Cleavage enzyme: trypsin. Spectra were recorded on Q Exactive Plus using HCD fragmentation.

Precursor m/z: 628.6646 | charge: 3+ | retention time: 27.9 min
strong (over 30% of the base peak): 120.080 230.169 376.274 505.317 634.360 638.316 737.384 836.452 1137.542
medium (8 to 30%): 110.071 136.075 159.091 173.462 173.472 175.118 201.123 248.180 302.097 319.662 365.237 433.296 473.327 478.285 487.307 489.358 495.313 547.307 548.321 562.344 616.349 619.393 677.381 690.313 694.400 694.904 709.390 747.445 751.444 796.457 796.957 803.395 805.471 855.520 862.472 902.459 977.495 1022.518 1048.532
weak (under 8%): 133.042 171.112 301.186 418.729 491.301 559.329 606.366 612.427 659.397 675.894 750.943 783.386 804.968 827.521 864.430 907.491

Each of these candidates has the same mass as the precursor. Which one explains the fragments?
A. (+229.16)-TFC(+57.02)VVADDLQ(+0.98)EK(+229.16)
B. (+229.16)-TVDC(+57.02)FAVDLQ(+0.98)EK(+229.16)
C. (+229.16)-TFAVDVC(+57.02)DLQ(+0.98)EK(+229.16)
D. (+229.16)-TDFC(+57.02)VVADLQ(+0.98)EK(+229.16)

(+229.16)-TFC(+57.02)VVADDLQ(+0.98)EK(+229.16), choice A. Matching the b and y ions to the spectrum gives 14 for A, 7 for B, 8 for C and 7 for D.

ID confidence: secure, 99%
Marked peaks:
ion	m/z
immonium F	120.08
immonium C(cam)	133.04
int(VA)	171.11
tag ion	230.17
int(ADD)	302.10
y1	376.27
b2	478.29
y2-H2O	487.31
y2	505.32
y3-H2O	616.35
y3	634.36
b3	638.32
a4	709.39
b4	737.38
y4	747.45
b5	836.45
y5	862.47
b6	907.49
y6	977.50
b7	1022.52
y7	1048.53
b8	1137.54